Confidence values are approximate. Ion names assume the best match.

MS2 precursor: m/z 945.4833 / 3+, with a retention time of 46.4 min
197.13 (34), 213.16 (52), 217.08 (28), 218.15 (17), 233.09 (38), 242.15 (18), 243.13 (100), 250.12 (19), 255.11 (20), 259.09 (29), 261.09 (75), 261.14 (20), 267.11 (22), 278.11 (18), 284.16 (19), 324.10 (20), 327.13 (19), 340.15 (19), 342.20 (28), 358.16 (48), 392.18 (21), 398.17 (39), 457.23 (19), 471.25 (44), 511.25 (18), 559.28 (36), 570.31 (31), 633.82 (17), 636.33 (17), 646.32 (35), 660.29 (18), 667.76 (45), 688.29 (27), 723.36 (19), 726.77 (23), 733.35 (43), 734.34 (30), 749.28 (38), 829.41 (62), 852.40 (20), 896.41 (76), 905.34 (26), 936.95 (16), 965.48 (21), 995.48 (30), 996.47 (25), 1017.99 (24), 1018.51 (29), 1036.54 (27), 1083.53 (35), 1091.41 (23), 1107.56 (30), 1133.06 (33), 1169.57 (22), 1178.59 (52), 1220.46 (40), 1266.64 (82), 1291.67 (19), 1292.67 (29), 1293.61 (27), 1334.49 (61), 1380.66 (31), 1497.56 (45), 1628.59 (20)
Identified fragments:
218.15,y2 +AK
829.41,y8
1169.57,y11 +PKD
1266.64,y12 +P
633.82,y12++
1380.66,y13 +N
1083.53,y20++
1133.06,y21++ +V
213.16,b2 +LV
342.20,b3 +E
471.25,b4 +E
570.31,b5 +V
327.13,int(DPN)
340.15,int(VEE-H2O)
358.16,int(VEE)
457.23,int(VEEV)
Suggested sequence: LVEEVVMADLQNINPPKDPNEEAAAK (prob. 90%)
PTMs: none
Error: +4.0 ppm
Explained intensity: 27%
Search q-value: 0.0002
Measured neutral mass: 2833.428 Da
Residues the ladder does not order: L1-V2, M7-I13, P16-D18, P19-A24, A25-K26

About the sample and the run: organism=Giardia duodenalis assemblage B. Sample conditions: strain: WBC6; material: trophozoites; genotype: wild type (untransfected); medium: modified TYI-S-33. Cleavage enzyme: trypsin. Acquisition: HCD on Q Exactive HF.